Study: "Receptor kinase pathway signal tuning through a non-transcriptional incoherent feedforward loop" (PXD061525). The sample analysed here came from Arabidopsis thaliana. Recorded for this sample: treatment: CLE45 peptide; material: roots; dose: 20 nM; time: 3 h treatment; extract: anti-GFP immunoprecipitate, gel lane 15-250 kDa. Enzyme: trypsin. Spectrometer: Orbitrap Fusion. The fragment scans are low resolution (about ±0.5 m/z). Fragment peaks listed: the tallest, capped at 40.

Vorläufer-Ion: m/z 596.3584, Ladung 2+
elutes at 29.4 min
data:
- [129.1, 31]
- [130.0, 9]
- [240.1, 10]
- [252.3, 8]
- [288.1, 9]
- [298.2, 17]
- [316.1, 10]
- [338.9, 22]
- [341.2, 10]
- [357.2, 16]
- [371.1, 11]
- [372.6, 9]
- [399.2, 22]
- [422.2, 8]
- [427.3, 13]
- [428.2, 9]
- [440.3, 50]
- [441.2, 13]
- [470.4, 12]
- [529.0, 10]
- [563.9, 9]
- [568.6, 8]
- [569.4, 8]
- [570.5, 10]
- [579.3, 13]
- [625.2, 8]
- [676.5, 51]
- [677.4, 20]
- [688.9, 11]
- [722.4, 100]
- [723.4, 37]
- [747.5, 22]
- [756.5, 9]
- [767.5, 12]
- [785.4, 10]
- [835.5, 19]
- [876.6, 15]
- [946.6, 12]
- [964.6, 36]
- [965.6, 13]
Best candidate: VKELPGQPPVK (99%)
Mods: none
Formula: C55H94N14O15
Theoretical neutral mass: 1190.7023 Da
Precursor mass error: -0.1 ppm
Cleavages seen: 5 of 10
Observed mass: 1190.702 Da
Order taken from the database: V1-K2, P5-Q7, V10-K11
What each peak is: y4 at 440.3, y7 at 722.4, y8 at 835.5, y9 at 964.6, b3 at 357.2, b4 at 470.4, b9 at 946.6, y1-H2O at 129.1, y4-H2O at 422.2, y4 isotope at 441.2, y7 isotope at 723.4, y9 isotope at 965.6